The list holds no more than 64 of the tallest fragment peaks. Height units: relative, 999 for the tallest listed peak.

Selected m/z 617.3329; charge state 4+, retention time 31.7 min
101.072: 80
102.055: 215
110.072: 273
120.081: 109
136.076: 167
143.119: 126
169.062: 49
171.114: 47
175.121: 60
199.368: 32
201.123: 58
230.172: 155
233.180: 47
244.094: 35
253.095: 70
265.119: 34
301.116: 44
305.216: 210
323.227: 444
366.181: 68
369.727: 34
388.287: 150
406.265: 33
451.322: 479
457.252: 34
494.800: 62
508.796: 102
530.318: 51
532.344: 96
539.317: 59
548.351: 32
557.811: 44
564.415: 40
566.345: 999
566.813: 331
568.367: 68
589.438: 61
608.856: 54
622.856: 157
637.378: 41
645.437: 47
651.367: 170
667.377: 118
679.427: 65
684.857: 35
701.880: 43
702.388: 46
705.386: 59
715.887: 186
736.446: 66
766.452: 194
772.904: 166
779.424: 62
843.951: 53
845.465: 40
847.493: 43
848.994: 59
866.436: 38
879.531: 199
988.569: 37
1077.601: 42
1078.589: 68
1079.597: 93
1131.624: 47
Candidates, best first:
1. (+304.21)-FSQVLHDIGENEGGIDK(+304.21)	strong, 90%
PTMs: a TMTpro tag on the N-terminus and a TMTpro tag on K17 | Chemical formula: C96[13C]14H174N24[15N]4O35 | Error: -0.9 ppm | Matched intensity: 59% | Bond coverage: 14 of 16 | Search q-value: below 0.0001 | Order not fixed by the main ion series: F1-S2, E12-G13
Marked peaks:
m/z 566.345: y2
m/z 451.322: y1
m/z 110.072: Imm-H
m/z 102.055: Imm-E
m/z 305.216: tag ion
m/z 879.531: b5
m/z 766.452: b4
m/z 715.887: b10++
m/z 651.367: b9++
m/z 772.904: b11++
m/z 622.856: b8++
m/z 143.119: int IG-CO
m/z 667.377: b3
m/z 120.081: Imm-F
m/z 508.796: b6++
m/z 101.072: Imm-Q
m/z 253.095: int HD
m/z 366.181: int LHD
m/z 736.446: y4
m/z 679.427: y3
m/z 539.317: b2
m/z 171.114: int IG
m/z 1131.624: b7
m/z 301.116: int GEN
m/z 244.094: int EN

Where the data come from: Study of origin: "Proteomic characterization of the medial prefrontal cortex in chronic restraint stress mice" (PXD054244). Material from Mus musculus was analysed. Recorded for this sample: material: medial prefrontal cortex. Proteolytic enzyme: trypsin. The experiment used Orbitrap Fusion Lumos as its mass spectrometer.